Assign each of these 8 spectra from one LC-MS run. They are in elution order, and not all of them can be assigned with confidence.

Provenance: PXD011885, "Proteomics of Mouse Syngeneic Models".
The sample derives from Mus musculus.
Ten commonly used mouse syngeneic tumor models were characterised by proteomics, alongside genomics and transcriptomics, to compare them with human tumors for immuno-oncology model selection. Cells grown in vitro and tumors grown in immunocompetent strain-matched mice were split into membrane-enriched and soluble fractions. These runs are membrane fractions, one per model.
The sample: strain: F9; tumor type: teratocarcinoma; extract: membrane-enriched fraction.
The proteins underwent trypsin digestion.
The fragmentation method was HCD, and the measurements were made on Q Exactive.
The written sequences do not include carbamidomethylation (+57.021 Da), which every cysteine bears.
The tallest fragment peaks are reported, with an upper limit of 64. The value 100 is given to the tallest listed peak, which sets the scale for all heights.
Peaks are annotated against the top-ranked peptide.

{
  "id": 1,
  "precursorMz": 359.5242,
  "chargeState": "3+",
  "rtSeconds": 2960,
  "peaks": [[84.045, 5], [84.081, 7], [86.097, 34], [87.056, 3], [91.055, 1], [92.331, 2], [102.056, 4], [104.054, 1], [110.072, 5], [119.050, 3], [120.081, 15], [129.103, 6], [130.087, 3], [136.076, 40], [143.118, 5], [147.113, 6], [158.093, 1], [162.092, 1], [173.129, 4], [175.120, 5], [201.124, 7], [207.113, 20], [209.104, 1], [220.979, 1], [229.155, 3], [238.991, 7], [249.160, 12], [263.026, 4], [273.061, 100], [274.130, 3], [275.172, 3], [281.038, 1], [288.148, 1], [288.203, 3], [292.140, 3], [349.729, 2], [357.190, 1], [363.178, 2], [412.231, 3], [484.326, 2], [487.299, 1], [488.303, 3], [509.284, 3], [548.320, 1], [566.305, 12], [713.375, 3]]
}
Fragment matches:
| m/z | ion |
|---|---|
| 147.113 | y1 +K |
| 275.172 | y3 +AG |
| 412.231 | y4 +H |
| 509.284 | y5 +P |
| 566.305 | y6 +G |
| 713.375 | y7 +F |
| 357.190 | y7(2+) |
| 129.103 | y1-H2O |
| 130.087 | y1-NH3 |
| 249.160 | a2 |
| 292.140 | int(GPH) |
| 363.178 | int(GPHA) |
| 84.081 | imm(K-NH3) |
| 86.097 | imm(L/I) |
| 110.072 | imm(H) |
| 120.081 | imm(F) |
| 136.076 | imm(Y) |
What it could be:
1) YISFGPHAGK [95%]
PTMs: none; Elemental formula: C51H73N13O13; Calculated monoisotopic mass: 1075.5451 Da; Observed mass: 1075.551 Da; Cleavage: one end was not made by the enzyme

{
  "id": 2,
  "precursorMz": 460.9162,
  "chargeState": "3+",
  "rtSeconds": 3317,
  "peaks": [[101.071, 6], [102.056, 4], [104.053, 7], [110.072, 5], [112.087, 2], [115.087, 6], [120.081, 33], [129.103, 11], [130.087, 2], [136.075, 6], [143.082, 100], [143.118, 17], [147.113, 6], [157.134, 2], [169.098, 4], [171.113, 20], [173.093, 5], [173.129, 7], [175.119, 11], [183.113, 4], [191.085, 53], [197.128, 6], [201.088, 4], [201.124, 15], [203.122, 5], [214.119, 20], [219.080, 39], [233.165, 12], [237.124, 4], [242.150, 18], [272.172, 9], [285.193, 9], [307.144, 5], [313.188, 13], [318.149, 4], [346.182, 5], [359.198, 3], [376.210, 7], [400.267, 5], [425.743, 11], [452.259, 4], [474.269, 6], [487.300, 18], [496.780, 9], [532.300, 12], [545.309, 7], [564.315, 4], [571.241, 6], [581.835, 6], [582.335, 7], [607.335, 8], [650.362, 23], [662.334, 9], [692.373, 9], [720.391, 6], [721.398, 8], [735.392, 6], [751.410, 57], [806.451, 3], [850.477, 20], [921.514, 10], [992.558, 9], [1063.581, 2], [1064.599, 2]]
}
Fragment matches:
| m/z | ion |
|---|---|
| 175.119 | y1 +R |
| 272.172 | y2 +P |
| 400.267 | y3 +K |
| 487.300 | y4 +S |
| 650.362 | y5 +Y |
| 751.410 | y6 +T |
| 376.210 | y6(2+) |
| 850.477 | y7 +V |
| 425.743 | y7(2+) |
| 921.514 | y8 +A |
| 992.558 | y9 +A |
| 496.780 | y9(2+) |
| 532.300 | y10(2+) +A |
| 581.835 | y11(2+) +V |
| 219.080 | b2 +SM |
| 318.149 | b3 +V |
| 452.259 | y8-H2O(2+) |
| 191.085 | a2 |
| 115.087 | int(AA-CO) |
| 143.082 | int(AA) |
| 143.118 | int(VA-CO) |
| 171.113 | int(VA) |
| 173.129 | int(VT-CO) |
| 183.113 | int(VT-H2O) |
| 201.124 | int(VT) |
| 214.119 | int(AAA) |
| 242.150 | int(VAA) |
| 313.188 | int(SKP) |
| 104.053 | imm(M) |
| 112.087 | imm(R-NH3) |
| 136.075 | imm(Y) |
| 582.335 | y11(2+) isotope |
What it could be:
1) SMVAAAVTYSKPR [99%]
PTMs: none; Elemental formula: C60H101N17O18S; Calculated monoisotopic mass: 1379.7231 Da; Protein match: ATP synthase F(0) complex subunit g, mitochondrial (Atp5mg, Q9CPQ8); Protein positions: 14-26; Observed mass: 1379.727 Da; Cleavage: one end was not made by the enzyme

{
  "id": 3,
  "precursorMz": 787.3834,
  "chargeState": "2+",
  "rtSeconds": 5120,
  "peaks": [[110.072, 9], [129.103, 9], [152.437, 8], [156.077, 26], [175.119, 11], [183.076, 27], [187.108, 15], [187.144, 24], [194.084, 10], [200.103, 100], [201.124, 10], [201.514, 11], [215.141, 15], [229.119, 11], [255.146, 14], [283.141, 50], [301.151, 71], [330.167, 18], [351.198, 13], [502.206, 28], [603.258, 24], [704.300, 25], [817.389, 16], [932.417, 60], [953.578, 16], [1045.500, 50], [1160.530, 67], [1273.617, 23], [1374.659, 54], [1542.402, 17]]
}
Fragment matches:
| m/z | ion |
|---|---|
| 156.077 | y1 +H |
| 255.146 | y2 +V |
| 502.206 | y4 +SC |
| 603.258 | y5 +T |
| 704.300 | y6 +T |
| 817.389 | y7 +L |
| 932.417 | y8 +D |
| 1045.500 | y9 +L |
| 1160.530 | y10 +D |
| 1273.617 | y11 +I |
| 1374.659 | y12 +T |
| 200.103 | b2 +AQ |
| 301.151 | b3 +T |
| 183.076 | b2-NH3 |
| 283.141 | b3-H2O |
| 187.144 | int(TI-CO) |
| 201.124 | int(ID-CO) |
| 215.141 | int(TI) |
| 229.119 | int(ID) |
| 330.167 | int(TID) |
| 110.072 | imm(H) |
What it could be:
1) AQTIDLDLTTSCVH [99%]
PTMs: only the fixed ones; Elemental formula: C65H108N18O25S; Calculated monoisotopic mass: 1572.7454 Da; Protein match: Cationic amino acid transporter 3 (Slc7a3, P70423); Protein positions: 603-616; Observed mass: 1572.752 Da; Cleavage: one end was not made by the enzyme

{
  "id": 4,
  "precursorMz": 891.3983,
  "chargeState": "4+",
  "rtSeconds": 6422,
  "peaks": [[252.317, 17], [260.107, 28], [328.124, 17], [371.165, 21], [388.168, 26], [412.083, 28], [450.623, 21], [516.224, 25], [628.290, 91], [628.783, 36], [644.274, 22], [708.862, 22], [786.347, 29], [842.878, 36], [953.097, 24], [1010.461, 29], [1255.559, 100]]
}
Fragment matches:
| m/z | ion |
|---|---|
| 1255.559 | y10 |
| 628.290 | y10(2+) |
| 260.107 | b2 +MQ |
| 388.168 | b3 +Q |
| 516.224 | b4 +Q |
| 644.274 | b5 +Q |
| 1010.461 | y8-NH3 |
What it could be:
1) MQQQQPMLSTQDFNMAAEIDPMNSDVYHHR [60%]
Observed mass: 3561.564 Da

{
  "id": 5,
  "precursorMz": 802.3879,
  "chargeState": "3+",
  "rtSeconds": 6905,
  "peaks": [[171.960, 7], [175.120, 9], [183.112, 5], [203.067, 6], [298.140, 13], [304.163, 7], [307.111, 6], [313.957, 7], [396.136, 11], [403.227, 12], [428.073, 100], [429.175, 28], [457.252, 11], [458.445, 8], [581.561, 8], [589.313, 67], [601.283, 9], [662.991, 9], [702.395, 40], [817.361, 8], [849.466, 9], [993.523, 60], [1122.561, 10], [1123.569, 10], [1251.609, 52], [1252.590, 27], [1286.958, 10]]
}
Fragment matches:
| m/z | ion |
|---|---|
| 175.120 | y1 +R |
| 304.163 | y2 +E |
| 403.227 | y3 +V |
| 589.313 | y4 +W |
| 702.395 | y5 +I |
| 849.466 | y6 +F |
| 993.523 | y8 +GS |
| 1122.561 | y9 +E |
| 1251.609 | y10 +E |
| 203.067 | b2 +DS |
| 601.283 | b6 |
| 298.140 | b3-H2O |
| 1123.569 | y9 isotope |
What it could be:
1) DSLEGVGQGGPGVEEGSFIWVER as its M+1 isotope [95%]
PTMs: none; Elemental formula: C105H158N28O37; Calculated monoisotopic mass: 2403.1343 Da; Protein match: Paralemmin-3 (Palm3, A2TJV2); Protein positions: 334-356; Observed mass: 2404.142 Da (M+1 peak)

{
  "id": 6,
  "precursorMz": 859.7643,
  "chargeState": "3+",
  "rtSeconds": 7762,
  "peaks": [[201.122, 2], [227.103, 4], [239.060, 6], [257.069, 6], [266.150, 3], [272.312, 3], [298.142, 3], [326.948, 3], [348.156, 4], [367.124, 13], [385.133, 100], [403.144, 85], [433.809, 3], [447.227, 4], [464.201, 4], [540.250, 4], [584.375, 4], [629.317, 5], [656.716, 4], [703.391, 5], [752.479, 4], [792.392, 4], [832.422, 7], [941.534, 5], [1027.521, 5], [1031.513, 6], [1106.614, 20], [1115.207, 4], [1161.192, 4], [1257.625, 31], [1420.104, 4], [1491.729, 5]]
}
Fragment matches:
| m/z | ion |
|---|---|
| 703.391 | y7 |
| 1257.625 | y12 |
| 629.317 | y12(2+) |
| 1491.729 | y14 +SF |
| 464.201 | b4 |
What it could be:
1) QFGMAPSIGPVSFPEAQEGLMGIGR as its M+1 isotope [90%]
PTMs: none; Elemental formula: C114H178N30O34S2; Calculated monoisotopic mass: 2575.2563 Da; Protein match: Mitochondrial inner membrane m-AAA protease component paraplegin (Spg7, Q3ULF4); Protein positions: 664-688; Observed mass: 2576.271 Da (M+1 peak)

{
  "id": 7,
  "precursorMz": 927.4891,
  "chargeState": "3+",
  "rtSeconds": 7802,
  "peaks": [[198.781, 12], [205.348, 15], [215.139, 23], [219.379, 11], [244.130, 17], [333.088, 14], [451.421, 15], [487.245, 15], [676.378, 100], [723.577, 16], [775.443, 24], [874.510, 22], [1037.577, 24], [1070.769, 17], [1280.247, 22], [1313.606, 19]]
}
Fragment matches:
| m/z | ion |
|---|---|
| 676.378 | y5 |
| 775.443 | y6 +V |
| 874.510 | y7 +V |
| 1037.577 | y8 +Y |
| 215.139 | b2 +TI |
What it could be:
1) TILTPFSGPPTSQADLDYVVPQIYR as its M+2 isotope [60%]
Observed mass: 2779.445 Da (M+2 peak)

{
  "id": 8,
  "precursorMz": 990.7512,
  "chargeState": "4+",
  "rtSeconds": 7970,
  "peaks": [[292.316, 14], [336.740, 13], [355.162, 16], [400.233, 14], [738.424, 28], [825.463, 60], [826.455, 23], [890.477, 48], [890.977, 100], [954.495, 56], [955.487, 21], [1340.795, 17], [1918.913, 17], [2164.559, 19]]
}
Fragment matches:
| m/z | ion |
|---|---|
| 400.233 | y3 +PQR |
| 738.424 | y6 +PQL |
| 825.463 | y7 +S |
| 954.495 | y8 +E |
| 890.477 | y16(2+) |
| 355.162 | int(PGEA) |
| 890.977 | y16(2+) isotope |
What it could be:
1) LLLFSSPGEAPNTPSSSEEFSPPNGSLFIESPQLPQR as its M+3 isotope [55%]
Observed mass: 3958.976 Da (M+3 peak)